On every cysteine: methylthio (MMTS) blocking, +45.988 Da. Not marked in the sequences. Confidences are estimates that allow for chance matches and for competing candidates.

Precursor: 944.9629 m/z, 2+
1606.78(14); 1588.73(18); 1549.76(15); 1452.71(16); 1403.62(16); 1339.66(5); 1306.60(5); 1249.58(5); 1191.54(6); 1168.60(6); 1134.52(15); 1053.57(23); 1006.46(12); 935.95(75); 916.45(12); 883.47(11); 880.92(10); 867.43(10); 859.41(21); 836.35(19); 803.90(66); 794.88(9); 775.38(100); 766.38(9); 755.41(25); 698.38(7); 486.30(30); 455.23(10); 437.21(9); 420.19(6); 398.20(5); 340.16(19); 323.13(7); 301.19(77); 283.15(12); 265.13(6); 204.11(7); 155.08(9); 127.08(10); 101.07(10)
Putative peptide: GPQGPP(ox)GNDGIQGPDGKPGK 90%
Mods: oxidation on P6; Formula: C79H125N25O29; Calculated monoisotopic mass: 1887.9075 Da; From protein: Col_cuticle_N domain-containing protein (HPBE_LOCUS6753, A0A183FIM0); Protein positions: 245-264; Stretches of unproven order: G7-N8, G10-I11, P14-D15, G16-K17, P18-K20
What each peak is:
101.07 → Q immonium
127.08 → a2+
155.08 → b2+
265.13 → b3-H2O+
301.19 → y3+
323.13 → b4-NH3+
340.16 → b4+
398.20 → internal-PDGK
420.19 → b5-NH3+
437.21 → b5+
486.30 → y5+
698.38 → y7+
755.41 → y8+
766.38 → y16-H2O++
775.38 → y16++
803.90 → y17++
836.35 → b9+
859.41 → y18-NH3++
883.47 → y9+
916.45 → y19++
935.95 → prec-H2O++
1006.46 → b11+
1053.57 → y11+
1134.52 → b12+
1168.60 → y12+
1191.54 → b13+
1339.66 → y14+
1403.62 → b15+
1452.71 → y15+
1549.76 → y16+
1588.73 → b17+
1606.78 → y17+

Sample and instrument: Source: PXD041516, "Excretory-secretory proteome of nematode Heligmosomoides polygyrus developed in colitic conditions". Source species: Heligmosomoides polygyrus bakeri. Sample details: material: excretory-secretory products; time: L4 stage (6 days post infection). Enzyme used for proteolysis: trypsin. What were the spectra measured on? LTQ Orbitrap Elite.